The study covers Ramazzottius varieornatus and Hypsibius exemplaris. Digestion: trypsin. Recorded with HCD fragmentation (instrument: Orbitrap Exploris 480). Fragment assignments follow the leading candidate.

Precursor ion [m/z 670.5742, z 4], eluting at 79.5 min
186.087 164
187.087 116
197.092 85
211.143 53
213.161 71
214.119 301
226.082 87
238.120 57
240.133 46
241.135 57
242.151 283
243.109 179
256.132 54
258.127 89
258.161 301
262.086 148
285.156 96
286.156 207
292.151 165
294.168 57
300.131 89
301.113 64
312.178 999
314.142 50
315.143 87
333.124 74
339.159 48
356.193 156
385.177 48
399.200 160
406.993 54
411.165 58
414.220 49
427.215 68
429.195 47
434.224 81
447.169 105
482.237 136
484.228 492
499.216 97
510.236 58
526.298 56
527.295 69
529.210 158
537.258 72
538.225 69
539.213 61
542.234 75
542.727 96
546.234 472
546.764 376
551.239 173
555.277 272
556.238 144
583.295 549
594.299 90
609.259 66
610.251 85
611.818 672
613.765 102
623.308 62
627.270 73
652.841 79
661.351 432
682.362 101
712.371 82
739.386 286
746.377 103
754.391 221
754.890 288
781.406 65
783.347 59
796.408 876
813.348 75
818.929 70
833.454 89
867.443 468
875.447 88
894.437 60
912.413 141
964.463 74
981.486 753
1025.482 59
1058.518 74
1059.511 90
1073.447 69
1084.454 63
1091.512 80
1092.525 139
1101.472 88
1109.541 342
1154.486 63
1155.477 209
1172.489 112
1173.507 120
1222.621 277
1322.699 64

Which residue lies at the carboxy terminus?
Arginine, i.e. R.

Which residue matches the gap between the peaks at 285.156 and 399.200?
Gap: 114.044 | Match: asparagine (N) | Residue mass: 114.043

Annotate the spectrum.
* 312.178 = y2 +HR
* 484.228 = y4 +GD
* 583.295 = y5 +V
* 292.151 = y5^2
* 682.362 = y6 +V
* 739.386 = y7 +G
* 796.408 = y8 +G
* 867.443 = y9 +A
* 434.224 = y9^2
* 981.486 = y10 +N
* 1109.541 = y11 +Q
* 555.277 = y11^2
* 1222.621 = y12 +L
* 611.818 = y12^2
* 661.351 = y13^2 +V
* 754.391 = y14^2 +W
* 875.447 = y17^2 +NGA
* 214.119 = b2 +VN
* 285.156 = b3 +A
* 399.200 = b4 +N
* 546.234 = b5 +M(ox)
* 1101.472 = b11
* 1172.489 = b12 +A
* 294.168 = y2-H2O
* 964.463 = y10-NH3
* 482.237 = y10-H2O^2
* 1092.525 = y11-NH3
* 546.764 = y11-NH3^2
* 652.841 = y13-NH3^2
* 1058.518 = y21-H2O^2
* 197.092 = b2-NH3
* 529.210 = b5-NH3
* 783.347 = b8-H2O
* 1154.486 = b12-H2O
* 1155.477 = b12-NH3
* 186.087 = int(NA)
* 213.161 = int(VL)
* 242.151 = int(LQ)
* 243.109 = int(QN)
* 258.161 = int(WV-CO)
* 262.086 = int(NM(ox))
* 286.156 = int(WV)
* 300.131 = int(NAN)
* 301.113 = int(ENG)
* 315.143 = int(GAW)
* 333.124 = int(ANM(ox))
* 356.193 = int(LQN)
* 447.169 = int(NANM(ox))
* 499.216 = int(PGTEN)
* 527.295 = int(WVLQ)
* 556.238 = int(PGTENG)
* 754.890 = y14^2+i

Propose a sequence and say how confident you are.
1. VNANM(ox)PGTENGAWVLQNAGGVVGDHR (very strong)

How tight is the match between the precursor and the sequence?
The deviation from the calculated m/z of 670.5728 is +2.1 ppm.

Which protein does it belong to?
Uncharacterized protein (RvY_08070-1, A0A1D1V9B0, Ramazzottius varieornatus), residues 48 to 73.

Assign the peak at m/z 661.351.
m/z 661.351 is assigned as y13^2, that is, the last 13 residues (VLQNAGGVVGDHR), charge 2+.